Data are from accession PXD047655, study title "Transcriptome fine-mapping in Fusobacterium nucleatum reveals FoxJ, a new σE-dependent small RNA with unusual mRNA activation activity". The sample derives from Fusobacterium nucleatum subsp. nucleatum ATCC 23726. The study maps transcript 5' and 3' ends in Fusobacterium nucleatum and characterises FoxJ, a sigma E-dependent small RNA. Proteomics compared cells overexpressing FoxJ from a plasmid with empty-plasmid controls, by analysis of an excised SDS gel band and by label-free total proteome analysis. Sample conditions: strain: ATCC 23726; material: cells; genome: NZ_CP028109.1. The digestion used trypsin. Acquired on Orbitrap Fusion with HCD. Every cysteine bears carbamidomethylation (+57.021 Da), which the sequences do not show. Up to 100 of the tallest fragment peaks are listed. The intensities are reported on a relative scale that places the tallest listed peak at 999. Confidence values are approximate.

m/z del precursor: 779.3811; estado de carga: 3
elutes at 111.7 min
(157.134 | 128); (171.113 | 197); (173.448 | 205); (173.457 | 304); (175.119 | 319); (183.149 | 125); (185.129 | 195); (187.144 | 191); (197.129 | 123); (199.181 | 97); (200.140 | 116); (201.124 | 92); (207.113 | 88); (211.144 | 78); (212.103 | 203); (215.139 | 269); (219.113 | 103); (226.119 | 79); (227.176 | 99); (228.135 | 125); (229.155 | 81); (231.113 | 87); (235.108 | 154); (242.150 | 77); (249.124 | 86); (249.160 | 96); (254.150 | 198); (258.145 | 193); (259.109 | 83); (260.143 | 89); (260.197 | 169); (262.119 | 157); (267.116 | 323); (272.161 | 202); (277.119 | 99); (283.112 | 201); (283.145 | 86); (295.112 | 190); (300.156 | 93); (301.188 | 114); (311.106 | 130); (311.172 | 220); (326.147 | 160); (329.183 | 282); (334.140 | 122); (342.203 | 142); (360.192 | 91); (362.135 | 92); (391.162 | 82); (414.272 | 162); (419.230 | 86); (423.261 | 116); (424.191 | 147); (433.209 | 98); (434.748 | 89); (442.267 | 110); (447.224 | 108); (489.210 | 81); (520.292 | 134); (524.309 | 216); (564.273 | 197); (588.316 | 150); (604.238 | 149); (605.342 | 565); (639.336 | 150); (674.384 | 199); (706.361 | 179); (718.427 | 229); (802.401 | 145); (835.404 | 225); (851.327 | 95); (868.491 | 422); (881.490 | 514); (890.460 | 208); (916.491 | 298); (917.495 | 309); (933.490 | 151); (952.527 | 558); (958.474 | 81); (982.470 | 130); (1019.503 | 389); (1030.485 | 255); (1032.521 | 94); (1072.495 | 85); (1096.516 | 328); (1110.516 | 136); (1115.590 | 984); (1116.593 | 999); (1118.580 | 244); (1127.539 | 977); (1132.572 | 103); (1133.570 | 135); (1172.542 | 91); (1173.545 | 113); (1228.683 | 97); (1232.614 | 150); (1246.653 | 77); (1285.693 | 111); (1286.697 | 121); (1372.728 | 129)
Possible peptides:
- MKFEGIEFNIPNNYDTYLK (firm, 99%)
PTMs: none
Theoretical neutral mass: 2335.1195 Da
Error: +0.9 ppm
Bonds covered: 12 of 18
Annotated peaks: 260.14 is b2, 260.20 is y2, 423.26 is y3, 524.31 is y4, 564.27 is y9++, 639.34 is y5, 706.36 is b6, 802.40 is y6, 835.40 is b7, 982.47 is b8, 1030.49 is y8, 1096.52 is b9, 1110.52 is y9-NH3, 1127.54 is y9
Apparently also in the isolation window: LASGIYAYLPLGYR, 2+, precursor 778.93. Ions: 175.12 is y1, 185.13 is b2, 272.16 is b3, 329.18 is b4, 442.27 is b5, 605.34 is y5, 718.43 is y6, 881.49 is y7, 952.53 is y8, 1115.59 is y9, 1228.68 is y10, 1285.69 is y11, 1372.73 is y12